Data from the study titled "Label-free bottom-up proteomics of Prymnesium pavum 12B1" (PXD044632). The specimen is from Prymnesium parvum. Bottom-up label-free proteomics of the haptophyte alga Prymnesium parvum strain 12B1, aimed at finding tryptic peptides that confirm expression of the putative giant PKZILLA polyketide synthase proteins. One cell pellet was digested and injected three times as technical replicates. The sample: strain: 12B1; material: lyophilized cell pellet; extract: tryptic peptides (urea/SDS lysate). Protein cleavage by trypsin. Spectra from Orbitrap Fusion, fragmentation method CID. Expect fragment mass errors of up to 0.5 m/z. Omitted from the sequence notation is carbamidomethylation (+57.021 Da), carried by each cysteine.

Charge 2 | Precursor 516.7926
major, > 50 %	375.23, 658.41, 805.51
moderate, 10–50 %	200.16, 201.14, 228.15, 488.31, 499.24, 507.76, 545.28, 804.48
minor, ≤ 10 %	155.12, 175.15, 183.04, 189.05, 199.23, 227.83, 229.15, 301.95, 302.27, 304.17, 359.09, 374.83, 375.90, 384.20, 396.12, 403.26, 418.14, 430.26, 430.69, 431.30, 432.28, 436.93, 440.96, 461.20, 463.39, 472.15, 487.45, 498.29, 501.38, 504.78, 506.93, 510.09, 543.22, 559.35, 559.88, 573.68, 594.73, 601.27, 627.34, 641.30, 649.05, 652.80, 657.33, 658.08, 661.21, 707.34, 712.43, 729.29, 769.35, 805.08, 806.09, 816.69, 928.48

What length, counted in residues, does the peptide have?
Residues: 9.

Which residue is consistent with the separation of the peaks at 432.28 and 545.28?
Here the gap is 113.00, a match for leucine or isoleucine (L/I) with its residue mass of 113.08.

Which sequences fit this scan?
NLFGLLAER
Certainty: almost certain, 99%

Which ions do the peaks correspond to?
y1 175.15 | a2 200.16 | b2 228.15 | y2 304.17 | y3 or b3 375.23 | y7++ 403.26 | b4 432.28 | y4 488.31 | precursor-H2O++ 507.76 | b5 545.28 | y6 658.41 | b7-NH3 712.43 | y7 805.51

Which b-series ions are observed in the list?
b2, b4 and b5.